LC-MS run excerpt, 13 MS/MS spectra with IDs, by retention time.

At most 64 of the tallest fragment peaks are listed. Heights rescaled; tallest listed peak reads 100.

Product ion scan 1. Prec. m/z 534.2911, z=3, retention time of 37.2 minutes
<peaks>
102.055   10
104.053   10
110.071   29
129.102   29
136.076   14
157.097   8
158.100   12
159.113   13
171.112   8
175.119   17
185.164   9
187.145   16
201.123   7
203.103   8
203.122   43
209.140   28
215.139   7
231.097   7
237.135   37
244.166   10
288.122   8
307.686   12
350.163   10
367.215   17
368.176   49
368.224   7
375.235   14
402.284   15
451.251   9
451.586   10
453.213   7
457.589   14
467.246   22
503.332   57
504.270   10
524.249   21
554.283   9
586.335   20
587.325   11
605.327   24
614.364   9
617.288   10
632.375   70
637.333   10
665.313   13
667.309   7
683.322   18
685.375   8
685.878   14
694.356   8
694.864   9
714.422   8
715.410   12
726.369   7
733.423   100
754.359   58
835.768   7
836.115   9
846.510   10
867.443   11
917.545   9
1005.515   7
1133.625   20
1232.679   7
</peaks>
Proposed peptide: MVHVSEALTETVRK as its M+1 isotope
Confidence in the match: 99%
Calculated mass: 1598.8450 Da; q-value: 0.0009; Species: Zalophus californianus
Assignments: 402.284 y_3 +VRK; 503.332 y_4 +T; 632.375 y_5 +E; 733.423 y_6 +T; 367.215 y_6++; 846.510 y_7 +L; 917.545 y_8 +A; 1133.625 y_10 +SE; 1232.679 y_11 +V; 685.375 y_12++ +H; 368.176 b_3 +MVH; 467.246 b_4 +V; 554.283 b_5 +S; 683.322 b_6 +E; 754.359 b_7 +A; 867.443 b_8 +L; 129.102 y_1-H2O; 614.364 y_5-H2O; 307.686 y_5-H2O++; 715.410 y_6-H2O; 350.163 b_3-H2O; 665.313 b_6-H2O; 203.122 a_2; 187.145 internal-LT-CO; 201.123 internal-TV; 203.103 internal-TE-CO; 209.140 internal-VH-CO; 215.139 internal-LT; 231.097 internal-TE; 237.135 internal-VH; 288.122 internal-SEA; 453.213 internal-HVSE; 102.055 E immonium; 104.053 M immonium; 110.071 H immonium; 685.878 y_12++ iso1

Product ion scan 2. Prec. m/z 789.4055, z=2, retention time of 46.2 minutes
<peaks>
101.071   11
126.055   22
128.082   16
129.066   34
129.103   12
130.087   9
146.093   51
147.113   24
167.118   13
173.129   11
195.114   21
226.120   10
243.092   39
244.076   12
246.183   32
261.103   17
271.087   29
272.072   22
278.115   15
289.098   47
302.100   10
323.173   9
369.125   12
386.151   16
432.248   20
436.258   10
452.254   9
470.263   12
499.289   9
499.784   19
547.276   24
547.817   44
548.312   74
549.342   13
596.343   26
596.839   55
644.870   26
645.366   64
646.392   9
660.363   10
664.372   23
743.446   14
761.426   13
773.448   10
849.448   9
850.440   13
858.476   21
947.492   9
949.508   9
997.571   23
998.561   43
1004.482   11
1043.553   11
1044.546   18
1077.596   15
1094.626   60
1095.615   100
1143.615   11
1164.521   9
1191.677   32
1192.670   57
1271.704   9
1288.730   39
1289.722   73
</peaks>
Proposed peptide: QC(+57.02)PPPPQLLN(+0.98)GEVK
Confidence in the match: 99%
Calculated mass: 1576.7919 Da; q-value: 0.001; Species: Zalophus californianus
Assignments: 147.113 y_1 +K; 246.183 y_2 +V; 432.248 y_4 +GE; 547.276 y_5 +N(+0.98); 660.363 y_6 +L; 773.448 y_7 +L; 998.561 y_9 +PQ; 499.784 y_9++; 1095.615 y_10 +P; 548.312 y_10++; 1192.670 y_11 +P; 596.839 y_11++; 1289.722 y_12 +P; 645.366 y_12++; 289.098 b_2 +QC(+57.02); 386.151 b_3 +P; 129.103 y_1-H2O; 130.087 y_1-NH3; 1077.596 y_10-H2O; 1271.704 y_12-H2O; 271.087 b_2-H2O; 272.072 b_2-NH3; 369.125 b_3-NH3; 101.071 a_1; 261.103 a_2; 167.118 internal-PP-CO; 195.114 internal-PP; 226.120 internal-PQ; 302.100 internal-N(+0.98)GE; 323.173 internal-PPQ; 436.258 internal-PPQL; 470.263 internal-QLLN(+0.98); 549.342 internal-PPQLL; 664.372 internal-PPQLLN(+0.98)

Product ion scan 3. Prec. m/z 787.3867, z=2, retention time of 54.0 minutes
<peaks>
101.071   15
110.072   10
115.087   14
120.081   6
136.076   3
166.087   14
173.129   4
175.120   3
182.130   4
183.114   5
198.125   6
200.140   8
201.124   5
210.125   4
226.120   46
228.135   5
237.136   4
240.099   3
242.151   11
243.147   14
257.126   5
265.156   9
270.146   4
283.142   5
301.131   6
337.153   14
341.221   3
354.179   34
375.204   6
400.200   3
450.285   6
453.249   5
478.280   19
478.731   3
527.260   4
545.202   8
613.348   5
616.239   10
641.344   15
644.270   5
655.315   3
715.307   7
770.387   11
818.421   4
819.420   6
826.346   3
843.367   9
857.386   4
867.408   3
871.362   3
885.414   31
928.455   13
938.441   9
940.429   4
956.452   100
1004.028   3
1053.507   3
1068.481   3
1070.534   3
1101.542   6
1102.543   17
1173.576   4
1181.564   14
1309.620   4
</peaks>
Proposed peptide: IQVHYEDAPQQVF
Confidence in the match: 99%
Calculated mass: 1572.7573 Da; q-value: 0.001; Species: Zalophus californianus
Assignments: 166.087 y_1 +F; 265.156 y_2 +V; 242.151 b_2 +IQ; 341.221 b_3 +V; 478.280 b_4 +H; 641.344 b_5 +Y; 770.387 b_6 +E; 885.414 b_7 +D; 956.452 b_8 +A; 478.731 b_8++; 1053.507 b_9 +P; 527.260 b_9++; 1181.564 b_10 +Q; 1309.620 b_11 +Q; 655.315 b_11++; 375.204 y_3-H2O; 867.408 b_7-H2O; 938.441 b_8-H2O; 450.285 a_4; 613.348 a_5; 928.455 a_8; 198.125 internal-PQ-CO; 200.140 internal-QV-CO; 226.120 internal-PQ; 228.135 internal-QV; 237.136 internal-VH; 257.126 internal-QQ; 301.131 internal-HY; 354.179 internal-PQQ; 400.200 internal-VHY; 453.249 internal-PQQV; 545.202 internal-HYED; 101.071 Q immonium; 110.072 H immonium; 120.081 F immonium; 136.076 Y immonium

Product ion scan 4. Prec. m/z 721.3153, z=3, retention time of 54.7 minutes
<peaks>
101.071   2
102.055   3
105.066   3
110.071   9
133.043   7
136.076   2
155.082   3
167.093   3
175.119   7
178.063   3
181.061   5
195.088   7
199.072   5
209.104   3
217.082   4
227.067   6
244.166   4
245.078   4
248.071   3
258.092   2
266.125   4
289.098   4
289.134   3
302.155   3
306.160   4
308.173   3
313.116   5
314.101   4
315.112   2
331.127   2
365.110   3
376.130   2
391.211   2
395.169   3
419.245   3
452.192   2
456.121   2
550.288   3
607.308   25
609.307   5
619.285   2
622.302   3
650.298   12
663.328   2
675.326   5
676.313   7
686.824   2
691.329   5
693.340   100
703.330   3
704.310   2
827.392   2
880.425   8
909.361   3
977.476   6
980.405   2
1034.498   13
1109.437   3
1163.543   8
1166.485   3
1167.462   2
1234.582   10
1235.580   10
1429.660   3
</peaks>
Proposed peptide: EDSC(+57.02)QLGHAEGPC(+57.02)LGMIMR as its M+1 isotope
Confidence in the match: 99%
Calculated mass: 2159.9221 Da; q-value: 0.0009; Species: Zalophus californianus
Assignments: 175.119 y_1 +R; 306.160 y_2 +M; 419.245 y_3 +I; 550.288 y_4 +M; 607.308 y_5 +G; 880.425 y_7 +C(+57.02)L; 977.476 y_8 +P; 1034.498 y_9 +G; 1163.543 y_10 +E; 1234.582 y_11 +A; 245.078 b_2 +ED; 289.134 y_2-NH3; 227.067 b_2-H2O; 314.101 b_3-H2O; 909.361 b_8-H2O; 1109.437 b_10-H2O; 102.055 a_1; 217.082 a_2; 266.125 internal-GHA; 302.155 internal-LGM; 308.173 internal-LGH; 315.112 internal-GPC(+57.02); 376.130 internal-SC(+57.02)Q; 395.169 internal-GHAE; 101.071 Q immonium; 110.071 H immonium; 133.043 C(cam) immonium; 1235.580 y_11 iso1

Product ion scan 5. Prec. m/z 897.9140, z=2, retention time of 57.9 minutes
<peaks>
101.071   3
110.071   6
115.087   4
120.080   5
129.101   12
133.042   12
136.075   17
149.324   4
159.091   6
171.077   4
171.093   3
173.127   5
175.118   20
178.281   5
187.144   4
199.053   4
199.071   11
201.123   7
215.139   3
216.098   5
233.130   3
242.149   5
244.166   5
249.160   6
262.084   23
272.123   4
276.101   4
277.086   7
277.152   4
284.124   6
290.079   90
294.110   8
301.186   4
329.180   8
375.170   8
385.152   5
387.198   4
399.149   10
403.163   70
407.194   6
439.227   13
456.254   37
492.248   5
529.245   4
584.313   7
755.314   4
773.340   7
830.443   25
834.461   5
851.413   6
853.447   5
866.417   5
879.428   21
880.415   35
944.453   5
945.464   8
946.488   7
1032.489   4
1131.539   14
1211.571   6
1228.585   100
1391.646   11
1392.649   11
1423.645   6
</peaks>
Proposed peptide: C(+57.02)ELYPGEDFVQPPSR as its M+1 isotope
Confidence in the match: 99%
Calculated mass: 1792.8090 Da; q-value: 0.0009; Species: Zalophus californianus
Assignments: 175.118 y_1 +R; 456.254 y_4 +PPS; 584.313 y_5 +Q; 830.443 y_7 +FV; 945.464 y_8 +D; 1131.539 y_10 +GE; 1228.585 y_11 +P; 1391.646 y_12 +Y; 290.079 b_2 +C(+57.02)E; 403.163 b_3 +L; 439.227 y_4-NH3; 529.245 y_9-NH3++; 1211.571 y_11-NH3; 385.152 b_3-H2O; 133.042 a_1; 262.084 a_2; 375.170 a_3; 249.160 internal-LY-CO; 277.152 internal-LY; 284.124 internal-PGE; 399.149 internal-PGED; 101.071 Q immonium; 120.080 F immonium; 136.075 Y immonium; 1392.649 y_12 iso1

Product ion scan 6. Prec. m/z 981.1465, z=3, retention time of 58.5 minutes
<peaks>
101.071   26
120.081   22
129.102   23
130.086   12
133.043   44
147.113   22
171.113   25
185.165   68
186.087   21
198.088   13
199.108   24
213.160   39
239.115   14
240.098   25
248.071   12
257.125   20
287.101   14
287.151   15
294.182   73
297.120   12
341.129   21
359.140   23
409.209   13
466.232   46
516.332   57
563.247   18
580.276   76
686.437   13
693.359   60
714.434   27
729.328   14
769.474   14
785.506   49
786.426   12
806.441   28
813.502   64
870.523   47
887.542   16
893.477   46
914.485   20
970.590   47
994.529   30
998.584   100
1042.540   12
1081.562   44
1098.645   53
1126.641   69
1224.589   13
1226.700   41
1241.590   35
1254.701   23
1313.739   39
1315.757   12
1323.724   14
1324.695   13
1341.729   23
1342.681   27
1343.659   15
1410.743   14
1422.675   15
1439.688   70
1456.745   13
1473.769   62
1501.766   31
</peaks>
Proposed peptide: VLFRPTVGQQQSC(+57.02)PTC(+57.02)STSLLNGDFK as its M+1 isotope
Confidence in the match: 99%
Calculated mass: 2939.4270 Da; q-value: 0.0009; Species: Zalophus californianus
Assignments: 147.113 y_1 +K; 294.182 y_2 +F; 409.209 y_3 +D; 466.232 y_4 +G; 580.276 y_5 +N; 693.359 y_6 +L; 806.441 y_7 +L; 893.477 y_8 +S; 994.529 y_9 +T; 1081.562 y_10 +S; 1241.590 y_11 +C(+57.02); 1439.688 y_13 +PT; 213.160 b_2 +VL; 516.332 b_4 +FR; 714.434 b_6 +PT; 813.502 b_7 +V; 870.523 b_8 +G; 998.584 b_9 +Q; 1126.641 b_10 +Q; 1254.701 b_11 +Q; 1341.729 b_12 +S; 1501.766 b_13 +C(+57.02); 129.102 y_1-H2O; 130.086 y_1-NH3; 563.247 y_5-NH3; 1422.675 y_13-NH3; 1323.724 b_12-H2O; 1324.695 b_12-NH3; 185.165 a_2; 686.437 a_6; 785.506 a_7; 970.590 a_9; 1098.645 a_10; 1226.700 a_11; 1313.739 a_12; 1473.769 a_13; 171.113 internal-PT-CO; 186.087 internal-GQ; 199.108 internal-PT; 248.071 internal-SC(+57.02); 257.125 internal-QQ; 287.101 internal-NGD; 341.129 internal-C(+57.02)PT-H2O; 359.140 internal-C(+57.02)PT; 101.071 Q immonium; 120.081 F immonium; 133.043 C(cam) immonium

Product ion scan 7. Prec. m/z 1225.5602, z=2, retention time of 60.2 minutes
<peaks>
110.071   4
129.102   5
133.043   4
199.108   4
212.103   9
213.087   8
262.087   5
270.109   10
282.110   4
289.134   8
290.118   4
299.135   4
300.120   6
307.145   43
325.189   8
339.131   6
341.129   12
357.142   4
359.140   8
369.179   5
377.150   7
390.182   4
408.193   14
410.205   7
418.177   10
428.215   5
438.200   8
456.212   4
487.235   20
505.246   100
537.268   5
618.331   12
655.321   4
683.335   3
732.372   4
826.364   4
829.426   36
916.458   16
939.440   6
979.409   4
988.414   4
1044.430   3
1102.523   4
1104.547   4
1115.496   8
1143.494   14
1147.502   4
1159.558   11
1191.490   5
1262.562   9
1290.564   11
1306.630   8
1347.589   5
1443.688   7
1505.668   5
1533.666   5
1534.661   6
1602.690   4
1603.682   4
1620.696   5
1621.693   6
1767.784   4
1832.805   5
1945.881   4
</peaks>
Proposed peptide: VGPDSVQC(+57.02)YHFGWSPNLPTC(+57.02)K as its M+1 isotope
Confidence in the match: 99%
Calculated mass: 2448.0991 Da; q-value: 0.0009; Species: Zalophus californianus
Assignments: 307.145 y_2 +C(+57.02)K; 408.193 y_3 +T; 505.246 y_4 +P; 618.331 y_5 +L; 732.372 y_6 +N; 829.426 y_7 +P; 916.458 y_8 +S; 1159.558 y_10 +GW; 1306.630 y_11 +F; 1443.688 y_12 +H; 369.179 b_4; 456.212 b_5 +S; 683.335 b_7 +VQ; 1143.494 b_10 +C(+57.02)YH; 1290.564 b_11 +F; 1347.589 b_12 +G; 1533.666 b_13 +W; 1620.696 b_14 +S; 289.134 y_2-H2O; 290.118 y_2-NH3; 390.182 y_3-H2O; 487.235 y_4-H2O; 438.200 b_5-H2O; 537.268 b_6-H2O; 988.414 b_9-H2O; 1602.690 b_14-H2O; 1603.682 b_14-NH3; 129.102 a_2; 428.215 a_5; 1115.496 a_10; 1262.562 a_11; 1505.668 a_13; 199.108 internal-PT; 212.103 internal-PN; 213.087 internal-PD; 262.087 internal-TC(+57.02); 270.109 internal-GPD; 282.110 internal-PDS-H2O; 299.135 internal-SPN; 300.120 internal-PDS; 325.189 internal-PNL; 341.129 internal-PTC(+57.02)-H2O; 357.142 internal-GPDS; 359.140 internal-PTC(+57.02); 110.071 H immonium; 133.043 C(cam) immonium; 1534.661 b_13 iso1; 1621.693 b_14 iso1

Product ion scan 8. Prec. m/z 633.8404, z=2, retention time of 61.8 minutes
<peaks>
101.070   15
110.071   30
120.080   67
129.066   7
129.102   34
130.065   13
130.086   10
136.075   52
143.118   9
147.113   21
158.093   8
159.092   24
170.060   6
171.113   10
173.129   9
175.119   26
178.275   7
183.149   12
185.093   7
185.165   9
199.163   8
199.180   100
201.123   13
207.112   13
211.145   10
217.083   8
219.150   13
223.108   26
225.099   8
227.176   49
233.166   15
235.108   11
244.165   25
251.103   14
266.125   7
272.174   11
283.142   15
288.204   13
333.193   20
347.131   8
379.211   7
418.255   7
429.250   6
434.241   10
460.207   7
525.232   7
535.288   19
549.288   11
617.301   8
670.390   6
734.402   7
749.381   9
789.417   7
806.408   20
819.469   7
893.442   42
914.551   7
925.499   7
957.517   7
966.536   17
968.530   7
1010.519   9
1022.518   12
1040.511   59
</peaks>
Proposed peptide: ILFSGDVTTWK
Confidence in the match: 99%
Calculated mass: 1265.6656 Da; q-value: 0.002; Species: Zalophus californianus
Assignments: 147.113 y_1 +K; 333.193 y_2 +W; 434.241 y_3 +T; 535.288 y_4 +T; 749.381 y_6 +DV; 806.408 y_7 +G; 893.442 y_8 +S; 1040.511 y_9 +F; 227.176 b_2 +IL; 129.102 y_1-H2O; 130.086 y_1-NH3; 199.180 a_2; 173.129 internal-VT-CO; 201.123 internal-VT; 207.112 internal-FS-CO; 235.108 internal-FS; 120.080 F immonium; 159.092 W immonium

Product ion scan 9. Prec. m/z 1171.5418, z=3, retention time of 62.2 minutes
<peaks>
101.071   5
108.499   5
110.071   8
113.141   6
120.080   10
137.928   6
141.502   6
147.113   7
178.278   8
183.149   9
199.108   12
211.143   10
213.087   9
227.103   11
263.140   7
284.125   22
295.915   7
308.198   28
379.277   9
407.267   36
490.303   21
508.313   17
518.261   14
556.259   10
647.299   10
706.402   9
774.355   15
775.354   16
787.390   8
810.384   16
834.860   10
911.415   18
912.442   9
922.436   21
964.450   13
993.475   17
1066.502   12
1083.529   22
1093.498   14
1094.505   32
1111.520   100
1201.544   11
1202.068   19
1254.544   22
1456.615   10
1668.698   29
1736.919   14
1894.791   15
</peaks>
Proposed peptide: LSHKDDNPGFPPLVTPEPDAMC(+57.02)TAFQENEQK
Confidence in the match: 90%
Calculated mass: 3511.6024 Da; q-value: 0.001; Species: Zalophus californianus
Assignments: 147.113 y_1 +K; 518.261 y_4 +NEQ; 647.299 y_5 +E; 775.354 y_6 +Q; 922.436 y_7 +F; 993.475 y_8 +A; 1094.505 y_9 +T; 1254.544 y_10 +C(+57.02); 1456.615 y_12 +AM; 1668.698 y_14 +PD; 834.860 y_14++; 1894.791 y_16 +PE; 1201.544 y_21++; 810.384 b_7; 964.450 b_9 +PG; 1111.520 b_10 +F; 556.259 b_10++; 1093.498 b_10-H2O; 183.149 internal-PL-CO; 199.108 internal-TP; 211.143 internal-PL; 213.087 internal-PD; 227.103 internal-PE; 284.125 internal-PDA; 308.198 internal-PPL; 407.267 internal-PPLV; 508.313 internal-PPLVT; 101.071 Q immonium; 110.071 H immonium; 120.080 F immonium

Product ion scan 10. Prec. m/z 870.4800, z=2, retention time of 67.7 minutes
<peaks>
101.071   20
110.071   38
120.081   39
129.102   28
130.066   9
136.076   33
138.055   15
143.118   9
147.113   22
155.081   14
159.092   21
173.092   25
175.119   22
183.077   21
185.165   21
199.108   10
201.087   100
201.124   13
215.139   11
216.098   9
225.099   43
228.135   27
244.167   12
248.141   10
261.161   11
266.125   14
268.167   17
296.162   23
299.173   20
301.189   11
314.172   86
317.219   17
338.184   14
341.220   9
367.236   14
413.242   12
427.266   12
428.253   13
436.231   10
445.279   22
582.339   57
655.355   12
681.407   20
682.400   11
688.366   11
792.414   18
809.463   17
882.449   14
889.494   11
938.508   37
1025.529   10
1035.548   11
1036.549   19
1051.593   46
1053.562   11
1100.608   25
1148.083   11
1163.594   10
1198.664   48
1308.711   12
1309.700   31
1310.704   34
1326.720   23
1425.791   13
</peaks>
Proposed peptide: EALVQFLEQVHQGIK as its M+1 isotope
Confidence in the match: 99%
Calculated mass: 1737.9414 Da; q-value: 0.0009; Species: Zalophus californianus
Assignments: 147.113 y_1 +K; 317.219 y_3 +GI; 445.279 y_4 +Q; 582.339 y_5 +H; 681.407 y_6 +V; 809.463 y_7 +Q; 938.508 y_8 +E; 1051.593 y_9 +L; 1198.664 y_10 +F; 1326.720 y_11 +Q; 1425.791 y_12 +V; 201.087 b_2 +EA; 314.172 b_3 +L; 413.242 b_4 +V; 688.366 b_6 +QF; 129.102 y_1-H2O; 427.266 y_4-H2O; 428.253 y_4-NH3; 1308.711 y_11-H2O; 1309.700 y_11-NH3; 655.355 y_11-NH3++; 183.077 b_2-H2O; 296.162 b_3-H2O; 173.092 a_2; 228.135 internal-VQ; 261.161 internal-FL; 266.125 internal-HQ; 299.173 internal-QGI; 341.220 internal-LVQ; 436.231 internal-HQGI; 101.071 Q immonium; 110.071 H immonium; 120.081 F immonium; 1310.704 y_11-NH3 iso1

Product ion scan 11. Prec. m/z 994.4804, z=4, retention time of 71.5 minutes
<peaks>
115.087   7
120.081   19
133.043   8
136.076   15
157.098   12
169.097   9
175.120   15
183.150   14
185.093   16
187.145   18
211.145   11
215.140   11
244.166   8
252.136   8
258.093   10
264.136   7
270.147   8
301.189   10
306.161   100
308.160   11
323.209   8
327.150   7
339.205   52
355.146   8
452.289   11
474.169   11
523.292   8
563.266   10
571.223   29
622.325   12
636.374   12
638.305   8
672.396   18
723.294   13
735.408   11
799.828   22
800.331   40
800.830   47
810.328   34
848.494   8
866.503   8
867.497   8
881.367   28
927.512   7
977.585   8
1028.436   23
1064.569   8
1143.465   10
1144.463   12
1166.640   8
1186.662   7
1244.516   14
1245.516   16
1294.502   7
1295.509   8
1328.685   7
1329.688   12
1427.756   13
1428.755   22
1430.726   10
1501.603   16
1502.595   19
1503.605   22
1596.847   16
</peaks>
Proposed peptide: GSPSPLQLPLGFLYVHHTYVPAPPC(+57.02)TDFASC(+57.02)AADMR as its M+2 isotope
Confidence in the match: 90%
Calculated mass: 3971.8797 Da; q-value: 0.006; Species: Zalophus californianus
Assignments: 175.120 y_1 +R; 306.161 y_2 +M; 563.266 y_5 +AAD; 723.294 y_6 +C(+57.02); 810.328 y_7 +S; 881.367 y_8 +A; 1028.436 y_9 +F; 1143.465 y_10 +D; 1244.516 y_11 +T; 1501.603 y_13 +PC(+57.02); 799.828 y_14++ +P; 339.205 internal-PLQ; 355.146 internal-PPC(+57.02); 452.289 internal-PLQL; 474.169 internal-PC(+57.02)TD; 523.292 internal-FLYV; 571.223 internal-PPC(+57.02)TD; 636.374 internal-PSPLQL; 120.081 F immonium; 133.043 C(cam) immonium; 136.076 Y immonium; 800.331 y_14++ iso1; 800.830 y_14++ iso2; 1144.463 y_10 iso1; 1245.516 y_11 iso1; 1502.595 y_13 iso1; 1503.605 y_13 iso2

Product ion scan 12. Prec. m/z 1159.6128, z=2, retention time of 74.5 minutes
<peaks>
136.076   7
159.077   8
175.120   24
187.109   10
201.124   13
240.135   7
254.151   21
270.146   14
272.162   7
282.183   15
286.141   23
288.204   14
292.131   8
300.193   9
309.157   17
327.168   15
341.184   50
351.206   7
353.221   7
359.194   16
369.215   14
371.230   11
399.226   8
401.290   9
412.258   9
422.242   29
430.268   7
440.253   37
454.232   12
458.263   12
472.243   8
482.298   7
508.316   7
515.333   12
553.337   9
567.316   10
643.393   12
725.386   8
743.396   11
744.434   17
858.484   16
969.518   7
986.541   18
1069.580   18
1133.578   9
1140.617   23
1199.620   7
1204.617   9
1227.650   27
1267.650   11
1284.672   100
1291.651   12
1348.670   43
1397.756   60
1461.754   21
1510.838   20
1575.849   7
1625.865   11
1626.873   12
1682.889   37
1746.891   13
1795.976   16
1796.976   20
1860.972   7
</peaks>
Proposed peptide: ASISVLGDILGSAM(+15.99)QNTQNLLR as its M+1 isotope
Confidence in the match: 99%
Calculated mass: 2316.2107 Da; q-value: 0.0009; Species: Zalophus californianus
Assignments: 175.120 y_1 +R; 288.204 y_2 +L; 401.290 y_3 +L; 515.333 y_4 +N; 643.393 y_5 +Q; 744.434 y_6 +T; 858.484 y_7 +N; 986.541 y_8 +Q; 1133.578 y_9 +M(+15.99); 1204.617 y_10 +A; 1291.651 y_11 +S; 1348.670 y_12 +G; 1461.754 y_13 +L; 1746.891 y_16 +GDI; 159.077 b_2 +AS; 272.162 b_3 +I; 359.194 b_4 +S; 458.263 b_5 +V; 743.396 b_8 +LGD; 969.518 y_8-NH3; 1069.580 y_9-CH4SO; 1140.617 y_10-CH4SO; 1227.650 y_11-CH4SO; 1284.672 y_12-CH4SO; 1397.756 y_13-CH4SO; 1510.838 y_14-CH4SO; 1625.865 y_15-CH4SO; 1682.889 y_16-CH4SO; 1795.976 y_17-CH4SO; 254.151 b_3-H2O; 341.184 b_4-H2O; 440.253 b_5-H2O; 553.337 b_6-H2O; 725.386 b_8-H2O; 430.268 a_5; 282.183 internal-ISV-H2O; 286.141 internal-LGD; 300.193 internal-ISV; 371.230 internal-ILGS; 399.226 internal-LGDI; 1626.873 y_15-CH4SO iso1; 1796.976 y_17-CH4SO iso1

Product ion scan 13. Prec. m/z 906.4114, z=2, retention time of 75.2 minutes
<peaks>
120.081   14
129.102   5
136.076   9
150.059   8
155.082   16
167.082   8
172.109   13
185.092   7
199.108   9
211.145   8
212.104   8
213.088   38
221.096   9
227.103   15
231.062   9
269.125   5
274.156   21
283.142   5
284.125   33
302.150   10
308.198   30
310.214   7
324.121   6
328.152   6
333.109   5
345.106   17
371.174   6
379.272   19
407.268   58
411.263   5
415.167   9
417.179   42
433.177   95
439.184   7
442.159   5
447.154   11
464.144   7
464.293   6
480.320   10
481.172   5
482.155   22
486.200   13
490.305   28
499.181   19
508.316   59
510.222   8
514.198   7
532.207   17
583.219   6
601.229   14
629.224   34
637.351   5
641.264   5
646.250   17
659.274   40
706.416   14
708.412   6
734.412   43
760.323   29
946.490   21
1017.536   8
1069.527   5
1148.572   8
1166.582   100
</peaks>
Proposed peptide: DDNPGFPPLVTPEPDAM
Confidence in the match: 99%
Calculated mass: 1810.8084 Da; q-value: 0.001; Species: Zalophus californianus
Assignments: 150.059 y_1 +M; 221.096 y_2 +A; 433.177 y_4 +PD; 659.274 y_6 +PE; 760.323 y_7 +T; 1069.527 y_10 +PLV; 1166.582 y_11 +P; 231.062 b_2 +DD; 345.106 b_3 +N; 442.159 b_4 +P; 499.181 b_5 +G; 646.250 b_6 +F; 415.167 y_4-H2O; 641.264 y_6-H2O; 1148.572 y_11-H2O; 481.172 b_5-H2O; 482.155 b_5-NH3; 629.224 b_6-NH3; 269.125 internal-NPG; 284.125 internal-PDA; 302.150 internal-PGF; 308.198 internal-PPL; 310.214 internal-PLV; 328.152 internal-TPE; 407.268 internal-PPLV; 411.263 internal-PLVT; 439.184 internal-PEPD; 508.316 internal-PPLVT; 510.222 internal-PEPDA; 120.081 F immonium

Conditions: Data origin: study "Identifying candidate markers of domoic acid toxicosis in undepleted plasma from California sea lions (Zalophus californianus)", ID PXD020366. Material from Zalophus californianus was analysed. Recorded for this sample: material: plasma, undepleted. Peptides were produced with trypsin as the protease. The spectra were recorded on Orbitrap Fusion Lumos.